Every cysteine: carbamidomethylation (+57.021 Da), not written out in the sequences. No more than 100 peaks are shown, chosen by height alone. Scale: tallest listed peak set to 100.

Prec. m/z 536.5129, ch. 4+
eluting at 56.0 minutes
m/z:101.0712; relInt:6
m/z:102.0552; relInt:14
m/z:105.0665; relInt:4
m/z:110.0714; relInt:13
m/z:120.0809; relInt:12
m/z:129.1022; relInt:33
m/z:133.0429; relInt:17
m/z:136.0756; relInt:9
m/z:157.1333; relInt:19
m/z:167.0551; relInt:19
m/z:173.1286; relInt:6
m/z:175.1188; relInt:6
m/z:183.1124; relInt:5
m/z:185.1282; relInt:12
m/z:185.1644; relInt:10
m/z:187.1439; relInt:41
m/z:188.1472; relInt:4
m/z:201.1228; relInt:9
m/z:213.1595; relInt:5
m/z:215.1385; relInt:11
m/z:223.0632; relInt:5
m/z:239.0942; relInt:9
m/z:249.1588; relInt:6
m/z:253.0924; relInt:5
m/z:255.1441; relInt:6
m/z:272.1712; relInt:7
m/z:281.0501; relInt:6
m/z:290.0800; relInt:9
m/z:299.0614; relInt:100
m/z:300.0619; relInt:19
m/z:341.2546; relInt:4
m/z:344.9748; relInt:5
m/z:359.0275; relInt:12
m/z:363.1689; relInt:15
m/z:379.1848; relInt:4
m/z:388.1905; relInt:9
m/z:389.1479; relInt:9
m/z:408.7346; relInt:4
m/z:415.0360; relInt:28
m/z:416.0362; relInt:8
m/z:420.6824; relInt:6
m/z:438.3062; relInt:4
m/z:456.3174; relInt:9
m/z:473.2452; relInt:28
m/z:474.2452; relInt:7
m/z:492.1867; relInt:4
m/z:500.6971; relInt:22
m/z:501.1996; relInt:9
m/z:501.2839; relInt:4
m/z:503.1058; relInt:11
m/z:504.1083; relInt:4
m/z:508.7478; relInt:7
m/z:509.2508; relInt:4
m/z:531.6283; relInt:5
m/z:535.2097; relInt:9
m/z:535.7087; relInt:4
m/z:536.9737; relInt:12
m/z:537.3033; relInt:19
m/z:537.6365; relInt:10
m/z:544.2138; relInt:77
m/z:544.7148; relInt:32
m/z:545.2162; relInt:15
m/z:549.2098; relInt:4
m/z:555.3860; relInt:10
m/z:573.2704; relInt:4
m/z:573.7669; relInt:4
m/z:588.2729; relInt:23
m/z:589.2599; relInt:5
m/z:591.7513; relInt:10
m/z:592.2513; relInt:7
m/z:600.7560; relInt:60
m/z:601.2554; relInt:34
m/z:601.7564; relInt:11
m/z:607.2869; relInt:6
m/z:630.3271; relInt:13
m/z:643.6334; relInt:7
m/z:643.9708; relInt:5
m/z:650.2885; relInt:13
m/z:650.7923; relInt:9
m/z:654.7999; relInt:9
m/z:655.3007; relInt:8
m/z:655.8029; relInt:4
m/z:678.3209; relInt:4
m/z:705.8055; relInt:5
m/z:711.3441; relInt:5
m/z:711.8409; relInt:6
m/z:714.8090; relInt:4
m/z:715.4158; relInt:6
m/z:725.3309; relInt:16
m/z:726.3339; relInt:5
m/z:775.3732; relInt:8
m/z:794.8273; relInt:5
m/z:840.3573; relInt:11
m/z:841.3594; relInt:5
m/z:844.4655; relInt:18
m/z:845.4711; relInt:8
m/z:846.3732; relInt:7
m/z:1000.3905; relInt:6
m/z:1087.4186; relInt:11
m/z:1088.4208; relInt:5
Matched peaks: 175.1188 y1+; 272.1712 y2+; 473.2452 y5+; 588.2729 y6+; 725.3309 y7+; 363.1689 y7++; 840.3573 y8+; 420.6824 y8++; 1000.3905 y9+; 500.6971 y9++; 1087.4186 y10+; 544.2138 y10++; 600.7560 y11++; 650.2885 y12++; 714.8090 y13++; 794.8273 y14++; 643.6334 y17+++; 215.1385 b2+; 456.3174 b4+; 555.3860 b5+; 715.4158 b6+; 844.4655 b7+; 255.1441 y2-NH3+; 492.1867 y9-NH3++; 591.7513 y11-H2O++; 705.8055 y13-H2O++; 438.3062 b4-H2O+; 187.1439 a2+; 173.1286 internal LS-CO; 183.1124 internal LS-H2O; 185.1644 internal IV-CO; 201.1228 internal LS; 213.1595 internal IV; 253.0924 internal DH; 290.0800 internal CE; 341.2546 internal KIV; 389.1479 internal VCE; 501.2839 internal KIVC; 102.0552 imm(E); 110.0714 imm(H); 133.0429 imm(C(cam)); 188.1472 a2+ M+1; 474.2452 y5+ M+1; 501.1996 y9++ M+1; 544.7148 y10++ M+1; 545.2162 y10++ M+2; 592.2513 y11-H2O++ M+1; 601.2554 y11++ M+1; 601.7564 y11++ M+2; 643.9708 y17+++ M+1; 650.7923 y12++ M+1; 726.3339 y7+ M+1; 841.3594 y8+ M+1; 845.4711 b7+ M+1; 1088.4208 y10+ M+1
Top candidate: TLKIVCEVLSCDHN[Deamidated]GGSPR
Confidence: high, 99%
Modified residues: deamidation on N14; Elemental formula: C88H147N27O31S2; Theoretical neutral mass: 2142.0198 Da; Precursor error: +1.3 ppm; Species: Homo sapiens; Neutral mass: 2142.022 Da; Order not fixed by the main ion series: T1-L2, K3-I4, G15-S17

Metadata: Source organism: Homo sapiens. Sample details: material: ejaculated spermatozoa. The enzyme used for digestion was trypsin. Fragmentation technique: HCD.